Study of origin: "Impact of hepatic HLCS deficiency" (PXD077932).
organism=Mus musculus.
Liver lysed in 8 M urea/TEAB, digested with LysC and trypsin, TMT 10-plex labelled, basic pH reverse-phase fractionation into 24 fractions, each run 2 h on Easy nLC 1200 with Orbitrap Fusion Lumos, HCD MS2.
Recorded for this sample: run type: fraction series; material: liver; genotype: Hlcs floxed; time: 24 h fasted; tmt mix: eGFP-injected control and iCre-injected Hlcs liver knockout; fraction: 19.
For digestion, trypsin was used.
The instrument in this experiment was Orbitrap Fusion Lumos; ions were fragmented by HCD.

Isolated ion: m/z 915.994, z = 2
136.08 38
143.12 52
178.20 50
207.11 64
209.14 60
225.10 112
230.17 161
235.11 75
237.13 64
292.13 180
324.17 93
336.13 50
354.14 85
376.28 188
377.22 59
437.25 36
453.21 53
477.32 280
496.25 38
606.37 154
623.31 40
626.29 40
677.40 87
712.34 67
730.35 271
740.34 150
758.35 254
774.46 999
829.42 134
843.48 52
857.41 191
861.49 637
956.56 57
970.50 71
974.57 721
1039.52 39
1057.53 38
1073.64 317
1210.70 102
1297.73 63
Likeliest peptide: AYGIESHVLSPAETK(tmt) (prob. 0.99)
PTMs: a TMT 6/10/11-plex tag on K15
Formula: C79[13C]4H132N19[15N]O26
Calculated mass: 1829.9726 Da
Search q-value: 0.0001
Protein's organism: Mus musculus
Neutral mass: 1829.973 Da
Order not fixed by the main ion series: A1-Y2, I4-E5
Annotation:
| m/z | ion |
|---|---|
| 376.28 | y1 |
| 477.32 | y2 |
| 606.37 | y3 |
| 677.40 | y4 |
| 774.46 | y5 |
| 861.49 | y6 |
| 974.57 | y7 |
| 1073.64 | y8 |
| 1210.70 | y9 |
| 1297.73 | y10 |
| 235.11 | b2 |
| 292.13 | b3 |
| 758.35 | b7 |
| 857.41 | b8 |
| 970.50 | b9 |
| 1057.53 | b10 |
| 843.48 | y6-H2O |
| 956.56 | y7-H2O |
| 740.34 | b7-H2O |
| 1039.52 | b10-H2O |
| 207.11 | a2 |
| 730.35 | a7 |
| 829.42 | a8 |
| 209.14 | int. HV-CO |
| 225.10 | int. SH |
| 237.13 | int. HV |
| 324.17 | int. SHV |
| 336.13 | int. ESH-H2O |
| 354.14 | int. ESH |
| 437.25 | int. SHVL |
| 453.21 | int. ESHV |
| 136.08 | immonium Y |
| 230.17 | whole tag |